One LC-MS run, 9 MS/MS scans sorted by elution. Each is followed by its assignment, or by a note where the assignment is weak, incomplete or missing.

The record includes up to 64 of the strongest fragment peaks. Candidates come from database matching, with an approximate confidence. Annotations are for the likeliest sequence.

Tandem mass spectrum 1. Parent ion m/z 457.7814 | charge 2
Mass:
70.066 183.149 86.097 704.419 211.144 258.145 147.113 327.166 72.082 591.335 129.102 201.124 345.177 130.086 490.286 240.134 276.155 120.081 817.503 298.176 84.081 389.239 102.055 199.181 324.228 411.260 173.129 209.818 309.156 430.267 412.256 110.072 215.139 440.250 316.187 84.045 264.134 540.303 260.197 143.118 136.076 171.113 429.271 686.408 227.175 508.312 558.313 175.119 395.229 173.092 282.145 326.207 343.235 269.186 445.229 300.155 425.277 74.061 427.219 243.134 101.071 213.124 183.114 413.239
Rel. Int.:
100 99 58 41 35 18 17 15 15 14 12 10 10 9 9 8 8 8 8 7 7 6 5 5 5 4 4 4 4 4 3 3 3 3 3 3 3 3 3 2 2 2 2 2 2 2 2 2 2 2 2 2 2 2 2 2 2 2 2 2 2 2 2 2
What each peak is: 147.113 y1+ +K, 276.155 y2+ +E, 389.239 y3+ +L, 490.286 y4+ +T, 591.335 y5+ +T, 704.419 y6+ +L, 817.503 y7+ +I, 211.144 b2+ +PI, 324.228 b3+ +L, 425.277 b4+ +T, 129.102 y1-H2O+, 130.086 y1-NH3+, 258.145 y2-H2O+, 686.408 y6-H2O+, 508.312 b5-H2O+, 183.149 a2+, 199.181 internal-IL-CO, 215.139 internal-LT, 227.175 internal-IL, 243.134 internal-LE, 298.176 internal-LTT-H2O, 316.187 internal-LTT, 429.271 internal-ILTT, 445.229 internal-TTLE, 70.066 P immonium, 74.061 T immonium, 84.045 E-H2O immonium, 84.081 K-NH3 immonium, 86.097 L/I immonium, 102.055 E immonium
Possible identities:
- PILTTLEK (99%)

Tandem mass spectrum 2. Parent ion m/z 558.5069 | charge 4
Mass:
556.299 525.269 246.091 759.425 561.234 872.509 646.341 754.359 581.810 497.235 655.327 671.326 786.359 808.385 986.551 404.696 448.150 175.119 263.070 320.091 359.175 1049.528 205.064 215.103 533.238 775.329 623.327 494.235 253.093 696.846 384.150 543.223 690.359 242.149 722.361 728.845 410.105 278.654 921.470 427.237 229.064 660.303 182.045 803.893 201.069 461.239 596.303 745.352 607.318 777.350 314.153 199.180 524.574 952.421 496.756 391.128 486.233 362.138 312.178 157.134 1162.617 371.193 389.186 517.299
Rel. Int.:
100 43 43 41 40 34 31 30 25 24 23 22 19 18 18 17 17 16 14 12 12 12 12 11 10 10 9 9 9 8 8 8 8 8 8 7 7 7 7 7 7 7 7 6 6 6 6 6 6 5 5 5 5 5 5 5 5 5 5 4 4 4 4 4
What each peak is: 175.119 y1+ +R, 312.178 y2+ +H, 556.299 y4+ +PF, 278.654 y4++, 671.326 y5+ +D, 808.385 y6+ +H, 404.696 y6++, 921.470 y7+ +L, 461.239 y7++, 496.756 y8++ +A, 1049.528 y9+ +G, 525.269 y9++, 1162.617 y10+ +L, 581.810 y10++, 728.845 y12++ +MM[Dioxidation], 486.233 y12+++, 786.359 y13++ +D, 524.574 y13+++, 205.064 b2+ +M[Oxidation]G, 320.091 b3+ +D, 391.128 b4+ +A, 448.150 b5+ +G, 561.234 b6+ +L, 660.303 b7+ +V, 775.329 b8+ +D, 777.350 y13-H2O++, 384.150 b5-CH4SO+, 497.235 b6-CH4SO+, 543.223 b6-H2O+, 596.303 b7-CH4SO+, 533.238 a6+, 215.103 internal-VD, 242.149 internal-AGL, 253.093 internal-HD, 410.105 internal-DMM[Dioxidation]
Possible identities:
- M[Oxidation]GDAGLVDMM[Dioxidation]LGALHDPFHR (50%)
- M[Oxidation]GDAGLVDM[Dioxidation]MLGALHDPFHR (40%)
The fragments leave the site open.

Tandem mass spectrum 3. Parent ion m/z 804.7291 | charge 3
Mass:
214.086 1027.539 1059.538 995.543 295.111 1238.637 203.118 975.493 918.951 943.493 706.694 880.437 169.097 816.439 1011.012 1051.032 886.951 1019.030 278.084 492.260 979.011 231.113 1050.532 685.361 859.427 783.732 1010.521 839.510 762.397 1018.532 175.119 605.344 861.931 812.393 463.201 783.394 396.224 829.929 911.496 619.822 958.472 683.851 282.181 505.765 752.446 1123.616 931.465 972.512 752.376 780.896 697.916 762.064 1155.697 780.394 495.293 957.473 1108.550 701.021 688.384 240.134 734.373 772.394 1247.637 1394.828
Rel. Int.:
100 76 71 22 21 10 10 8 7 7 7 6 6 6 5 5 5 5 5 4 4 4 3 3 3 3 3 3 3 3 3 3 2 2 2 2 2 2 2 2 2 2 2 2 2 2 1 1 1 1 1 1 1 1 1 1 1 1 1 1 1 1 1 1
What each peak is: 175.119 y1+ +R, 752.376 y6+, 880.437 y7+ +Q, 1108.550 y9+ +ID, 812.393 y13++, 861.931 y14++ +V, 918.951 y15++ +N, 975.493 y16++ +L, 1011.012 y17++ +A, 1059.538 y18++ +P, 706.694 y18+++, 295.111 b2+ +FM[Oxidation], 463.201 b4+ +PA, 1050.532 y18-H2O++, 1051.032 y18-NH3++, 231.113 b2-CH4SO+, 783.394 prec-CH4SO+++, 282.181 internal-PAL, 396.224 internal-PALN, 495.293 internal-PALNV, 783.732 prec-CH4SO+++ M+1
Possible identities:
- FM[Oxidation]PALNVTREEIDQM[Dioxidation]IGMLR (45%)
- FM[Oxidation]PALNVTREEIDQMIGM[Dioxidation]LR (45%)
The fragments leave the site open.

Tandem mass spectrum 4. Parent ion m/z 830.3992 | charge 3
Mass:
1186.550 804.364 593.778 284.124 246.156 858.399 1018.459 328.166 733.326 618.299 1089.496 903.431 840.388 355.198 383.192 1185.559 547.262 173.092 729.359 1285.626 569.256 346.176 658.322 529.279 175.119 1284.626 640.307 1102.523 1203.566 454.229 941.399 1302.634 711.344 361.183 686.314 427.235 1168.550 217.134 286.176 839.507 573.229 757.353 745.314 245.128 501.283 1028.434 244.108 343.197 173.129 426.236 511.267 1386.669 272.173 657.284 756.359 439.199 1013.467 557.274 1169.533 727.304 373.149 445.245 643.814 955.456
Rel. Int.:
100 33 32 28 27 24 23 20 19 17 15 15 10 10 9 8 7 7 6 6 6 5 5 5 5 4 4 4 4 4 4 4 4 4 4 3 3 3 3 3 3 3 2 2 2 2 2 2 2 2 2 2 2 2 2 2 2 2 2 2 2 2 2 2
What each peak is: 175.119 y1+ +R, 246.156 y2+ +A, 361.183 y3+ +D, 547.262 y4+ +W, 618.299 y5+ +A, 733.326 y6+ +D, 804.364 y7+ +A, 903.431 y8+ +V, 1018.459 y9+ +D, 1089.496 y10+ +A, 1186.550 y11+ +P, 593.778 y11++, 1285.626 y12+ +V, 1386.669 y13+ +T, 173.092 b2+ +TA, 286.176 b3+ +L, 343.197 b4+ +G, 529.279 b5+ +W, 658.322 b6+ +E, 729.359 b7+ +A, 858.399 b8+ +E, 955.456 b9+ +P, 1102.523 b10+ +F, 1203.566 b11+ +T, 1302.634 b12+ +V, 1169.533 y11-NH3+, 511.267 b5-H2O+, 640.307 b6-H2O+, 711.344 b7-H2O+, 840.388 b8-H2O+, 1185.559 b11-H2O+, 1284.626 b12-H2O+, 501.283 a5+, 217.134 internal-PF-CO, 244.108 internal-GW, 245.128 internal-PF, 284.124 internal-PAD, 328.166 internal-PFT-H2O, 346.176 internal-PFT, 373.149 internal-GWE, 383.192 internal-VPAD, 445.245 internal-PFTV, 454.229 internal-PADVA, 569.256 internal-PADVAD
Possible identities:
- TALGWEAEPFTVPADVADAWDAR at M+1 (99%)

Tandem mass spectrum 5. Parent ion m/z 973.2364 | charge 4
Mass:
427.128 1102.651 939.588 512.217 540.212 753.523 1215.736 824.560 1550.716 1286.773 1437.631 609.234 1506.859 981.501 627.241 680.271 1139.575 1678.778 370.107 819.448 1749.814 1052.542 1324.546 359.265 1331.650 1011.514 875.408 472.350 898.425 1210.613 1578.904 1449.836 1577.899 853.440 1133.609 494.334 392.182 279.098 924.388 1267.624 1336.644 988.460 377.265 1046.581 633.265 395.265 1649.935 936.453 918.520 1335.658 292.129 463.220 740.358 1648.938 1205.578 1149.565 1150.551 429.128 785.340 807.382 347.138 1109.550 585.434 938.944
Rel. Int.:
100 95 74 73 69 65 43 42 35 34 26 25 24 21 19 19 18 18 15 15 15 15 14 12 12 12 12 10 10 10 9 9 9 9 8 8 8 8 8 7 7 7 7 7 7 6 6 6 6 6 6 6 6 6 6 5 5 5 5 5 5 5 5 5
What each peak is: 359.265 y3+ +VLK, 472.350 y4+ +L, 585.434 y5+ +L, 753.523 y7+ +PA, 377.265 y7++, 824.560 y8+ +A, 939.588 y9+ +D, 1102.651 y10+ +Y, 1215.736 y11+ +L, 1286.773 y12+ +A, 1449.836 y13+ +Y, 1506.859 y14+ +G, 1577.899 y15+ +A, 1648.938 y16+ +A, 1324.546 b12-NH3+, 1437.631 b13-NH3+, 1550.716 b14-NH3+, 1678.778 b15-NH3+, 1749.814 b16-NH3+, 875.408 b16-NH3++, 279.098 internal-YD, 292.129 internal-AGY, 392.182 internal-LYD, 395.265 internal-PALL, 463.220 internal-ALYD, 494.334 internal-PALLV, 740.358 internal-PEERDL, 1578.904 y15+ M+1, 1649.935 y16+ M+1
Possible identities:
- C[Carbamidomethyl]PEGISAPEERDLLQAGSAQ[Deamidated]MAAGYALYDAPALLVLK (55%)
- C[Carbamidomethyl]PEGISAPEERDLLQAGSAQMAAGYALYDAPALLVLK at M+1 (20%)
- C[Carbamidomethyl]PEGISAPEERDLLQ[Deamidated]AGSAQMAAGYALYDAPALLVLK (20%)
A deamidated peptide is hard to tell from a heavier isotope of the unmodified one.

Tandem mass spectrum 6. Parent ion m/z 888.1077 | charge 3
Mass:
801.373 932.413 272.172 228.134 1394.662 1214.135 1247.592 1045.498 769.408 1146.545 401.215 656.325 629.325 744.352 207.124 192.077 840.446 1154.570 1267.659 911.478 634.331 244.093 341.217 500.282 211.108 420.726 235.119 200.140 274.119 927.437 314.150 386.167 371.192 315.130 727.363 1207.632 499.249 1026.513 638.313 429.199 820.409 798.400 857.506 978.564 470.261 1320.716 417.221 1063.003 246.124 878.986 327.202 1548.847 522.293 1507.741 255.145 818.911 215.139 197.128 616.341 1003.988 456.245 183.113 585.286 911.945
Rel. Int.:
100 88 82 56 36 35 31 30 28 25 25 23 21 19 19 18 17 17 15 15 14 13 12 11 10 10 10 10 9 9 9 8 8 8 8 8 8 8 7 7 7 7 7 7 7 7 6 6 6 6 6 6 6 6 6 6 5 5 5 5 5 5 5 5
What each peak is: 272.172 y2+ +PR, 401.215 y3+ +E, 500.282 y4+ +V, 629.325 y5+ +E, 744.352 y6+ +D, 801.373 y7+ +G, 932.413 y8+ +M, 1045.498 y9+ +L, 1146.545 y10+ +T, 1247.592 y11+ +T, 1394.662 y12+ +F, 1507.741 y13+ +I, 228.134 b2+ +VQ, 341.217 b3+ +I, 470.261 b4+ +E, 585.286 b5+ +D, 656.325 b6+ +A, 769.408 b7+ +I, 840.446 b8+ +A, 911.478 b9+ +A, 1026.513 b10+ +D, 1154.570 b11+ +Q, 1267.659 b12+ +I, 255.145 y2-NH3+, 211.108 b2-NH3+, 638.313 b6-H2O+, 200.140 a2+, 197.128 internal-TL-H2O, 215.139 internal-TL, 244.093 internal-DQ, 315.130 internal-ADQ, 327.202 internal-AIAA, 371.192 internal-QIE, 386.167 internal-AADQ, 429.199 internal-IEDA
Possible identities:
- VQIEDAIAADQIFTTLMGDEVEPR at M+1 (99%)

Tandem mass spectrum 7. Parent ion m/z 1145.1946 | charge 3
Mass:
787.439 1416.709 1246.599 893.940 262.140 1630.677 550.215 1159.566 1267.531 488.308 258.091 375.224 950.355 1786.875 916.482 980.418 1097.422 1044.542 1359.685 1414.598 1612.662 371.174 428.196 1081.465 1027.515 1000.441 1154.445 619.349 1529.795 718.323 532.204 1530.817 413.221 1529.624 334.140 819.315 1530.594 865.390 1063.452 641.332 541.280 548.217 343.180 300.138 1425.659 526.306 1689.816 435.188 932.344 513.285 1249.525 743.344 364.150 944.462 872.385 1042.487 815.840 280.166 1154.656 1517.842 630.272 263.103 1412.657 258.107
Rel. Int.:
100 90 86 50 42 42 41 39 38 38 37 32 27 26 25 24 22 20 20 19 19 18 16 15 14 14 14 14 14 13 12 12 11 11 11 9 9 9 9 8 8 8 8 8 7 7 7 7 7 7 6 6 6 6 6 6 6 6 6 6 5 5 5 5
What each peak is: 262.140 y2+ +DK, 375.224 y3+ +I, 488.308 y4+ +L, 619.349 y5+ +M, 787.439 y7+ +PA, 916.482 y8+ +E, 1044.542 y9+ +Q, 1159.566 y10+ +D, 1246.599 y11+ +S, 1359.685 y12+ +L, 1416.709 y13+ +G, 1529.795 y14+ +I, 1689.816 y15+ +C[Carbamidomethyl], 1786.875 y16+ +P, 893.940 y16++, 944.462 y17++ +T, 334.140 b3+ +FGE, 435.188 b4+ +T, 550.215 b5+ +D, 1027.515 y9-NH3+, 532.204 b5-H2O+, 258.091 internal-PC[Carbamidomethyl], 258.107 internal-QE, 263.103 internal-FD, 300.138 internal-PAM, 364.150 internal-FDT, 371.174 internal-PC[Carbamidomethyl]I, 413.221 internal-PAML, 428.196 internal-PC[Carbamidomethyl]IG, 526.306 internal-PAMLI, 541.280 internal-PC[Carbamidomethyl]IGL, 641.332 internal-PAMLID
Possible identities:
- FGETDPNGM[Oxidation]FGLFDTPC[Carbamidomethyl]IGLSDQEPAMLIDK at M+2 (60%)
- FGETDPN[Deamidated]GM[Oxidation]FGLFDTPC[Carbamidomethyl]IGLSDQEPAMLIDK at M+1 (35%)
A deamidated peptide is hard to tell from a heavier isotope of the unmodified one.

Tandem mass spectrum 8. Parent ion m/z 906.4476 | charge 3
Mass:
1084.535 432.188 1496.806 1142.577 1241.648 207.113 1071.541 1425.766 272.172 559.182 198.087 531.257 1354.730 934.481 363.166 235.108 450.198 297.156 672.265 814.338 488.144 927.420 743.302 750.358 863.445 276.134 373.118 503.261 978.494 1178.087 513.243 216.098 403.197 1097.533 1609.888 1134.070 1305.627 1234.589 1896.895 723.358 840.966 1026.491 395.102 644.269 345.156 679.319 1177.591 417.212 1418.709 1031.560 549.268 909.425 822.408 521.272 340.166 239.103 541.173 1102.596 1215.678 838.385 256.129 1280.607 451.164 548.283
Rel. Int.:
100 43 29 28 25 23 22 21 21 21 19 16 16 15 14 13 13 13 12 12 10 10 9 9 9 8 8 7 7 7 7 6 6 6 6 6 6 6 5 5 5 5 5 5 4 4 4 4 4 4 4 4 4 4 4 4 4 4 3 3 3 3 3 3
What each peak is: 272.172 y2+ +PR, 548.283 y4+ +FE, 679.319 y5+ +M, 340.166 y5++, 750.358 y6+ +A, 863.445 y7+ +I, 934.481 y8+ +A, 1071.541 y9+ +H, 1142.577 y10+ +A, 1241.648 y11+ +V, 1354.730 y12+ +L, 1425.766 y13+ +A, 1496.806 y14+ +A, 1609.888 y15+ +I, 840.966 y16++ +A, 978.494 y18++ +C[Carbamidomethyl]D, 1084.535 y20++ +PD, 1134.070 y21++ +V, 1177.591 y22++ +S, 235.108 b2+ +SF, 363.166 b3+ +Q, 450.198 b4+ +S, 549.268 b5+ +V, 345.156 b3-H2O+, 432.188 b4-H2O+, 531.257 b5-H2O+, 207.113 a2+, 521.272 a5+, 198.087 internal-QS-H2O, 216.098 internal-QS, 276.134 internal-FQ, 373.118 internal-PDC[Carbamidomethyl], 488.144 internal-PDC[Carbamidomethyl]D, 559.182 internal-PDC[Carbamidomethyl]DA, 672.265 internal-PDC[Carbamidomethyl]DAI, 1178.087 y22++ M+1
Possible identities:
- SFQSVPDC[Carbamidomethyl]DAIAALVAHAIAMFEPR at M+1 (99%)

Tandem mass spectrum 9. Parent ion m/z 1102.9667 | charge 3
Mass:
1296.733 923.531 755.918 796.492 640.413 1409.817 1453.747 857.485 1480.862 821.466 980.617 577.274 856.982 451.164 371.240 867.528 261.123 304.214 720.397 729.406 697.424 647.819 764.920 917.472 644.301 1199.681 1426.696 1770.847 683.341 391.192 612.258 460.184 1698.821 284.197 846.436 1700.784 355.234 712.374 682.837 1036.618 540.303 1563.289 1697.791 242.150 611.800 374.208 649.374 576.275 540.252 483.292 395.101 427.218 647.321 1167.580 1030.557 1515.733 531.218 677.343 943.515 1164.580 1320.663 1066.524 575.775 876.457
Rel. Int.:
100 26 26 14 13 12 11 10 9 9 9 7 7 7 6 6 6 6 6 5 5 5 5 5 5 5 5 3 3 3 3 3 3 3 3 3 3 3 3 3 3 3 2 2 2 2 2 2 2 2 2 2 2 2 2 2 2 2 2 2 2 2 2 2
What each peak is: 371.240 y3+ +PVR, 640.413 y6+ +GLV, 923.531 y9+ +PAD, 1036.618 y10+ +L, 1199.681 y11+ +Y, 1296.733 y12+ +P, 1409.817 y13+ +L, 1480.862 y14+ +A, 242.150 b3+ +ALG, 355.234 b4+ +L, 483.292 b5+ +Q, 697.424 b7+ +TL, 796.492 b8+ +V, 867.528 b9+ +A, 980.617 b10+ +I, 261.123 internal-PY, 284.197 internal-LGL, 374.208 internal-LPY
Possible identities:
- ALGLQTLVAINDFTALALALPYLPADGLVPVR at M+1 (90%)

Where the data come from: Species sampled: Cupriavidus necator H16. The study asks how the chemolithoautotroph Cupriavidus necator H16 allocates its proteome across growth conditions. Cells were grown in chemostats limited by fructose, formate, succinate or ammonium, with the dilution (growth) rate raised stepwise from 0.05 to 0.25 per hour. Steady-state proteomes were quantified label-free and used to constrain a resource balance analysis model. Recorded for this sample: strain: H16 (DSM 428); genome: GCA_000009285.2; material: whole cells; setting: chemostat steady state; medium: minimal medium, ammonium limitation (fructose carbon source); dilution rate: 0.25 per hour. Digestion of the proteins employed trypsin. Mass spectrometer: Q Exactive HF. Fragmentation method: HCD.